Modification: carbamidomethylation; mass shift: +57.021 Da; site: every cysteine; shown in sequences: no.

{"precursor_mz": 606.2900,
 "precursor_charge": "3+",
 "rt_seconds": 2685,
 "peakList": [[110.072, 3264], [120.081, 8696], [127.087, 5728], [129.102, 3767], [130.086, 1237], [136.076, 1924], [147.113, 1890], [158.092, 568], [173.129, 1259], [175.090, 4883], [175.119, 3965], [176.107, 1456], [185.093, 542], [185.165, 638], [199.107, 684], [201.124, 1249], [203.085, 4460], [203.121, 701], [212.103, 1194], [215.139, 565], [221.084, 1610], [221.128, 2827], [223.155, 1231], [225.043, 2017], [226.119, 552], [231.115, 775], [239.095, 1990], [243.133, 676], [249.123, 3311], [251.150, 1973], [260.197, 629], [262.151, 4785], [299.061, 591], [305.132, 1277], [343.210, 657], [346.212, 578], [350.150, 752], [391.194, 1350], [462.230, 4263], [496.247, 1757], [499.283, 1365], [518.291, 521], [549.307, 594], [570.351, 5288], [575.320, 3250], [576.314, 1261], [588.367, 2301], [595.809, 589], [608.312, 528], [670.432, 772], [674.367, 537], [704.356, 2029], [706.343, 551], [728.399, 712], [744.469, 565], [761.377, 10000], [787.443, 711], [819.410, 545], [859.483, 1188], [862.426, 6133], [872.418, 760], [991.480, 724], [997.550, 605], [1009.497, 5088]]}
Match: (ac)-PYFRAMFTGELAESR (0.90)
Chemical formula: C82H121N21O24S
Monoisotopic mass: 1815.8614 Da
Precursor error: -7.3 ppm
Intensity explained: 56%
Protein match: Kelch-like protein 20 (KLHL20, Q9Y2M5)
Residues: 91-105
Precursor neutral mass: 1815.848 Da
Assigned peaks: 120.081 (Imm-F), 136.076 (Imm-Y), 158.092 (y1-NH3), 175.090 (int(AM-CO)), 175.119 (y1), 203.085 (int(AM)), 215.139 (int(EL-CO)), 221.128 (int(FT-CO)), 231.115 (int(FT-H2O)), 243.133 (int(EL)), 249.123 (int(FT)), 262.151 (y2), 350.150 (int(AMF)), 391.194 (y3), 462.230 (y4), 496.247 (y9-H2O++), 575.320 (y5), 704.356 (y6), 761.377 (y7), 862.426 (y8), 991.480 (y9-H2O), 1009.497 (y9)

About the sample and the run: The specimen is from Homo sapiens. How were the ions fragmented? By HCD.